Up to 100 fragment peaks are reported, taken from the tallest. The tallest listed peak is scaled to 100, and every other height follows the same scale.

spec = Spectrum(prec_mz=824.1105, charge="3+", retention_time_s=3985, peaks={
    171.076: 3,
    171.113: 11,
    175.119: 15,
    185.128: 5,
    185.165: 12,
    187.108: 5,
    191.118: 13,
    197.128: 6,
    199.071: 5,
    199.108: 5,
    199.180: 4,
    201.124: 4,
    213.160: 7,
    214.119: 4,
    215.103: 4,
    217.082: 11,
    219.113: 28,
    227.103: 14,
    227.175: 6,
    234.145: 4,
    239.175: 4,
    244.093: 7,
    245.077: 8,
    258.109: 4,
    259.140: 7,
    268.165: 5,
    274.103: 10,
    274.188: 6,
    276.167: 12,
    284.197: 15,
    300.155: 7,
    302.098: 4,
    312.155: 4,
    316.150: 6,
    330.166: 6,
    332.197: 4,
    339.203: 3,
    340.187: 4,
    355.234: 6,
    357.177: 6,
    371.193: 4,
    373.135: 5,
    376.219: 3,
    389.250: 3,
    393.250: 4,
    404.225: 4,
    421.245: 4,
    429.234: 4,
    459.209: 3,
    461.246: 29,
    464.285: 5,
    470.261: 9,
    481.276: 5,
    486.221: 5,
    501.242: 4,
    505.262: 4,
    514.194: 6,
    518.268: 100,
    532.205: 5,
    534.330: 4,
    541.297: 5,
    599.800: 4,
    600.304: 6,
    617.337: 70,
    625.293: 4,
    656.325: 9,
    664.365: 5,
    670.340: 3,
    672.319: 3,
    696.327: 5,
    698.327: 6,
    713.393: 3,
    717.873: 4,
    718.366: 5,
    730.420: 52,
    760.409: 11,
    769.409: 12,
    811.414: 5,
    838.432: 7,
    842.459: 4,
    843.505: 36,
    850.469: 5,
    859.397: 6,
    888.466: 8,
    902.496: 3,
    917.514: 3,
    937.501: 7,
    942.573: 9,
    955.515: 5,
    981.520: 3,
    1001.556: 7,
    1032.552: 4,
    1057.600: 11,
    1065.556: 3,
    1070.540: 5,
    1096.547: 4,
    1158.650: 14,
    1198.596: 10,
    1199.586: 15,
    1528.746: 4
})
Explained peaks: y(1) +R 175.119 | y(2) +T 276.167 | y(3) +Q 404.225 | y(4) +G 461.246 | y(5) +G 518.268 | y(6) +V 617.337 | y(7) +L 730.420 | y(8) +I 843.505 | y(9) +V 942.573 | y(10) +D 1057.600 | y(11) +T 1158.650 | b(2) +VA 171.113 | b(3) +L 284.197 | b(4) +A 355.234 | b(5) +D 470.261 | b(6) +A 541.297 | b(7) +D 656.325 | b(8) +L 769.409 | b(10) +SV 955.515 | b(12) +NE 1198.596 | y(2)-NH3 259.140 | y(5)-NH3 501.242 | y(6)-NH3 600.304 | y(7)-NH3 713.393 | b(9)-H2O 838.432 | b(10)-H2O 937.501 | internal AL 185.128 | internal VI-CO 185.165 | internal SV 187.108 | internal TD-H2O 199.071 | internal IL-CO 199.180 | internal LS 201.124 | internal VI 213.160 | internal VN 214.119 | internal DV 215.103 | internal TD 217.082 | internal IL 227.175 | internal NE 244.093 | internal ADA 258.109 | internal LAD 300.155 | internal DAD 302.098 | internal ITD-H2O 312.155 | internal DLS 316.150 | internal ITD 330.166 | internal NEI 357.177 | internal ALAD 371.193 | internal ADAD 373.135 | internal ITDV 429.234 | internal EITD 459.209
Proposed sequence: VALADADLSVNEITDVILVGGQTR with an M+1 precursor - leaning, 70% or VALADADLSVN(deam)EITDVILVGGQTR - doubtful, 20%
Deamidation and a 13C precursor both add about 1 Da.
Protein: Chaperone protein DnaK (dnaK, B6EKA1)
Location: 321-344
Organism: Aliivibrio salmonicida
Precursor neutral mass: 2469.310 Da (M+1 peak)

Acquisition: This sample is of Aliivibrio salmonicida LFI1238 origin. The sample: strain: LFI1238; medium: minimal medium with 1% beta-chitin as sole carbon source; time: mid-exponential phase. For digestion, trypsin was used. Mass spectrometer Q Exactive, fragmentation HCD.